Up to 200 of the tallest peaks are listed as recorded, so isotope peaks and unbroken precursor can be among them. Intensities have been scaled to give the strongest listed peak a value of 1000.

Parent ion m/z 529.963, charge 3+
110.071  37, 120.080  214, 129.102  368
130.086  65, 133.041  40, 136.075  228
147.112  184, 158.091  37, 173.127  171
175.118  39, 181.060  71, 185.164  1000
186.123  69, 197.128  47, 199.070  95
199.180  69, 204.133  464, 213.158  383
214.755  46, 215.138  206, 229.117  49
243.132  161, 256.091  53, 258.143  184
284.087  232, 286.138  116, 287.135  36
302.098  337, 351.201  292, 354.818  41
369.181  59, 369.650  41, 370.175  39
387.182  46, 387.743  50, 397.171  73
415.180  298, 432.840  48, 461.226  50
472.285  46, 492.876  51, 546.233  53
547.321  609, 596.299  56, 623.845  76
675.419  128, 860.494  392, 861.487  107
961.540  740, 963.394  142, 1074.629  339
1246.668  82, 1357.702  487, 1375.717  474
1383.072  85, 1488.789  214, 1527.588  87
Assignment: VLED[Carbamidomethyl]LTGQKPVFGK (strong, 85%)
Chemical formula: C72H118N18O22
Intensity explained: 82%
Bond coverage: 11 of 13
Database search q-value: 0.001
Order not fixed by the main ion series: G7-Q8, P10-V11
Annotated peaks: 120.08 immonium F | 129.10 y1-H2O | 130.09 y1-NH3 | 147.11 y1 | 185.16 a2 | 186.12 y2-H2O | 197.13 internal-PV | 204.13 y2 | 213.16 b2 | 215.14 internal-LT | 243.13 internal-LE | 258.14 internal-D[Carbamidomethyl]L-CO | 284.09 internal-ED[Carbamidomethyl]-H2O | 286.14 internal-D[Carbamidomethyl]L | 287.14 internal-TGQ | 302.10 internal-ED[Carbamidomethyl] | 351.20 y3 | 387.18 internal-D[Carbamidomethyl]LT | 397.17 internal-LED[Carbamidomethyl]-H2O | 415.18 internal-LED[Carbamidomethyl] | 472.29 internal-KPVF | 547.32 y5 | 623.85 y11++ | 675.42 y6 | 860.49 y8 | 961.54 y9 | 1074.63 y10 | 1246.67 y11 | 1357.70 y12-H2O | 1375.72 y12 | 1488.79 y13

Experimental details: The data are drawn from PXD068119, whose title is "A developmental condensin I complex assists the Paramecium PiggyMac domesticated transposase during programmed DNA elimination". The sample derives from Paramecium tetraurelia. Digest: trypsin. Instrument of acquisition: timsTOF Pro 2.